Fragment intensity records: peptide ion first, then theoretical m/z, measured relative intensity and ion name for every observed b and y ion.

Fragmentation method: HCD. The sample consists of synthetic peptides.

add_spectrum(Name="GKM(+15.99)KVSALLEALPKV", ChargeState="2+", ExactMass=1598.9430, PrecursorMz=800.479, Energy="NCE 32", msms=[(186.124,160,"b2"),(246.181,160,"y2"),(333.159,60,"b3"),(343.234,999,"y3"),(456.318,90,"y4"),(461.254,60,"b4"),(472.784,30,"b9++"),(527.355,80,"y5"),(537.305,60,"b10++"),(560.323,100,"b5"),(572.823,80,"b11++"),(629.365,50,"b12++"),(656.398,50,"y6"),(707.921,60,"y13++"),(718.392,40,"b7"),(769.482,50,"y7"),(831.476,50,"b8"),(882.566,50,"y8"),(944.560,50,"b9"),(953.603,70,"y9"),(1040.635,250,"y10"),(1073.602,50,"b10"),(1139.703,160,"y11"),(1144.639,110,"b11"),(1257.724,230,"b12"),(1267.798,90,"y12")])

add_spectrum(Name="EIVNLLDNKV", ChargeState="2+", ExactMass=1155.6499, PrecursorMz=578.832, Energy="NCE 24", msms=[(118.086,90,"y1"),(243.134,709,"b2"),(246.181,120,"y2"),(342.202,180,"b3"),(360.224,260,"y3"),(408.235,80,"y7++"),(456.245,180,"b4"),(457.769,290,"y8++"),(475.251,749,"y4"),(514.311,20,"y9++"),(520.293,70,"b9++"),(569.329,250,"b5"),(588.335,999,"y5"),(682.413,90,"b6"),(701.419,390,"y6"),(797.440,100,"b7"),(815.462,939,"y7"),(911.483,30,"b8"),(914.531,899,"y8"),(1027.615,20,"y9"),(1039.578,40,"b9")])

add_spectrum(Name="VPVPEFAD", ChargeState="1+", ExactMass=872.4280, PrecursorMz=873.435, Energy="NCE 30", msms=[(197.128,260,"b2"),(205.082,20,"y2"),(296.197,70,"b3"),(352.150,160,"y3"),(481.193,30,"y4"),(522.292,80,"b5"),(578.246,999,"y5"),(669.361,60,"b6"),(677.314,50,"y6"),(740.398,50,"b7"),(774.367,60,"y7")])

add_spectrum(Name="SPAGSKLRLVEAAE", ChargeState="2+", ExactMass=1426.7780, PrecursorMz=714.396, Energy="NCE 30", msms=[(148.060,320,"y1"),(185.092,430,"b2"),(219.098,320,"y2"),(256.129,240,"b3"),(290.135,70,"y3"),(313.151,220,"b4"),(400.183,130,"b5"),(419.177,70,"y4"),(455.777,90,"b9++"),(505.311,230,"b10++"),(528.278,70,"b6"),(569.833,719,"b11++"),(586.835,80,"y11++"),(605.351,959,"b12++"),(622.354,180,"y12++"),(640.870,999,"b13++"),(641.362,839,"b7"),(670.880,410,"y13++"),(787.431,130,"y7"),(797.463,100,"b8"),(900.515,330,"y8"),(910.547,80,"b9"),(1009.615,230,"b10"),(1028.610,170,"y9"),(1115.642,140,"y10"),(1138.658,150,"b11"),(1172.663,360,"y11"),(1209.695,80,"b12"),(1243.700,320,"y12"),(1280.732,70,"b13")])

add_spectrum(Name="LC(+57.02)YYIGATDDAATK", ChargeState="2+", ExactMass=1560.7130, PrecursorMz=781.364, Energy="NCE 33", msms=[(147.113,80,"y1"),(248.160,110,"y2"),(274.122,959,"b2"),(319.198,120,"y3"),(390.235,230,"y4"),(437.185,450,"b3"),(505.262,190,"y5"),(600.249,110,"b4"),(620.289,100,"y6"),(713.333,10,"b5"),(721.336,180,"y7"),(792.373,140,"y8"),(849.395,999,"y9"),(962.479,460,"y10"),(1125.542,260,"y11"),(1288.606,270,"y12")])

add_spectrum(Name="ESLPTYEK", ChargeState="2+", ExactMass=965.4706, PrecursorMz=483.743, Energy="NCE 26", msms=[(147.113,30,"y1"),(217.082,60,"b2"),(276.155,40,"y2"),(319.163,779,"y5++"),(375.705,80,"y6++"),(439.219,70,"y3"),(540.266,130,"y4"),(637.319,999,"y5"),(750.403,80,"y6"),(837.435,30,"y7")])

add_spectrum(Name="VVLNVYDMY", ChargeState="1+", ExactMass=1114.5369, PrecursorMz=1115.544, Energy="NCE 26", msms=[(199.144,150,"b2"),(312.228,120,"b3"),(313.122,80,"y2"),(426.271,979,"b4"),(428.149,30,"y3"),(525.340,999,"b5"),(591.212,120,"y4"),(688.403,220,"b6"),(690.280,60,"y5"),(803.430,509,"b7"),(804.323,90,"y6"),(934.470,260,"b8")])

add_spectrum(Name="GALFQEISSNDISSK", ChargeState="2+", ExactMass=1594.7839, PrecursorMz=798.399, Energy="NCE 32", msms=[(129.066,30,"b2"),(147.113,70,"y1"),(234.145,110,"y2"),(242.150,739,"b3"),(321.177,470,"y3"),(389.218,190,"b4"),(434.261,180,"y4"),(549.288,100,"y5"),(646.320,110,"b6"),(663.331,100,"y6"),(677.828,20,"y12++"),(750.363,280,"y7"),(759.404,40,"b7"),(837.395,999,"y8"),(846.436,20,"b8"),(933.468,20,"b9"),(950.479,599,"y9"),(1079.521,629,"y10"),(1207.580,340,"y11"),(1354.649,160,"y12")])

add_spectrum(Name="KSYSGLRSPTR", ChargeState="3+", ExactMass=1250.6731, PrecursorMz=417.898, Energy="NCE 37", msms=[(175.119,300,"y1"),(216.134,10,"b2"),(276.167,10,"y2"),(365.222,10,"y6++"),(373.219,80,"y3"),(393.733,40,"y7++"),(437.249,130,"y8++"),(460.251,160,"y4"),(518.780,250,"y9++"),(539.288,10,"b10++"),(562.296,999,"y10++"),(636.335,20,"b6")])